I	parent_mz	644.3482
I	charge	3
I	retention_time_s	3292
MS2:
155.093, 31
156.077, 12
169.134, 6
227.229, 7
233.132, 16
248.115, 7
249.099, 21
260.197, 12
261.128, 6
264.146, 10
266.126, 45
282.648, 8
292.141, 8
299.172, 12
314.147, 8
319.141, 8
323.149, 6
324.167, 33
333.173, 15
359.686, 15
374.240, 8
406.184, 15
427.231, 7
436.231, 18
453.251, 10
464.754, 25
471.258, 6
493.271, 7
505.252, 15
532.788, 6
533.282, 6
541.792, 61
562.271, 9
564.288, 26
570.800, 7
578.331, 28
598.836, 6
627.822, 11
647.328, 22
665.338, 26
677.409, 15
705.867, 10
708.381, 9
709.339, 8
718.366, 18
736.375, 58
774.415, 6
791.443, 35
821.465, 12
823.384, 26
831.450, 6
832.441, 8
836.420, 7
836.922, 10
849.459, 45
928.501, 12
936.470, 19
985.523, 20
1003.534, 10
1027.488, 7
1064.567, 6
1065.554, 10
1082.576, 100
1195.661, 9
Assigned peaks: 248.115 b(2)-H2O, 249.099 b(2)-NH3, 260.197 y(2), 266.126 b(2), 282.648 b(5)²⁺, 292.141 internal PGH, 299.172 internal QGL, 319.141 internal GFN, 323.149 b(3), 324.167 b(6)-H2O²⁺, 333.173 b(6)²⁺, 359.686 b(7)-H2O²⁺, 374.240 y(3), 406.184 internal PGHN, 427.231 internal QGLQ, 436.231 b(4), 464.754 y(8)²⁺, 505.252 internal PGHNV, 533.282 y(10)-NH3²⁺, 541.792 y(10)²⁺, 562.271 internal PGHNVG, 564.288 b(5), 570.800 b(11)²⁺, 578.331 y(5), 627.822 b(12)²⁺, 647.328 b(6)-H2O, 665.338 b(6), 705.867 b(14)²⁺, 708.381 a(7), 718.366 b(7)-H2O, 736.375 b(7), 774.415 y(7)-NH3, 791.443 y(7), 821.465 a(8), 831.450 b(8)-H2O, 836.420 b(16)²⁺, 836.922 b(16)²⁺ isotope, 849.459 b(8), 928.501 y(8), 985.523 y(9), 1003.534 b(10), 1065.554 y(10)-NH3, 1082.576 y(10), 1195.661 y(11)
Best hit: HQGLQTALPGHNVGFNIK
Probability correct: 99%
Chemical formula: C86H135N27O24; Theoretical neutral mass: 1930.0173 Da; Precursor error: +2.8 ppm; Bond coverage: 15 of 17; Organism: Danio rerio; Measured neutral mass: 1930.023 Da; Specificity: one end was not made by the enzyme

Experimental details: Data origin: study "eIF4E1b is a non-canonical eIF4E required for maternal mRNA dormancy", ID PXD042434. Organism(s): Danio rerio. The proteins were cleaved with trypsin. The peptide ions were fragmented by HCD.